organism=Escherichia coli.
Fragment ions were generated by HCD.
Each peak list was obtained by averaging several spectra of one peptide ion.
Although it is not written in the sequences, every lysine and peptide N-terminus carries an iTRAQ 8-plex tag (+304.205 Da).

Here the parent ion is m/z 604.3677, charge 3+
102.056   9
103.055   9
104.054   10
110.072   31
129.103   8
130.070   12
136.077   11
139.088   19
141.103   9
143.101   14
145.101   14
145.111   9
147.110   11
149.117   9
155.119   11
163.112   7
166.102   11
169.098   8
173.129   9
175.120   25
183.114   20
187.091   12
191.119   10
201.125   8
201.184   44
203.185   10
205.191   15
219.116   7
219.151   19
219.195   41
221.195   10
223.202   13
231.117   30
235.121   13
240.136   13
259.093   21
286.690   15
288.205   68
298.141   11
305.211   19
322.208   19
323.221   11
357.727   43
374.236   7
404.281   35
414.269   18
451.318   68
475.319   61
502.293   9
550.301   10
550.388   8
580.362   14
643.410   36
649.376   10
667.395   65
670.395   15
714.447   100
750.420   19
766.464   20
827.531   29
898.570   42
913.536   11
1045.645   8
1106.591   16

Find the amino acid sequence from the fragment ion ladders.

Given a precursor m/z of 604.3677 and a charge of 3+, the neutral mass equals 1810.081 Da.

y series, reading in from the C-terminus, initial value water plus a proton (19.018):
y1 451.318: +432.300 = K(+304.21)
y2 580.362: +129.044 = E
y3 667.395: +87.033 = S
y4 766.464: +99.069 = V
y5 913.536: +147.072 = F
Difference between MH+ and the last y ion: 897.55 = an unassigned stretch

From the N-terminus, the b series, with one proton (1.007) as its origin:
b1 404.281: +403.274 = V with the terminal +304.21
b2 475.319: +71.038 = A
b4 643.410: +168.091 = a mass that would fit A + P
b5 714.447: +71.037 = A
b6 827.531: +113.084 = L/I
b7 898.570: +71.039 = A
b8 1045.645: +147.075 = F

Putting the steps together: VA(168.091 Da)ALAFVSEK. This is not a full sequence. I and L are not distinguished.

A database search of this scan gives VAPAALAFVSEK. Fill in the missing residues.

Gap 168.091 -> PA (168.090)
The peptide's calculated mass is 1810.081 Da.

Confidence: near certain
Interpreted peaks:
- 102.056: immonium E
- 240.136: internal APA
- 305.211: whole tag
- 404.281: b1
- 451.318: y1
- 475.319: b2
- 580.362: y2
- 643.410: b4
- 649.376: y3-H2O
- 667.395: y3
- 714.447: b5
- 766.464: y4
- 827.531: b6
- 898.570: b7
- 913.536: y5
- 1045.645: b8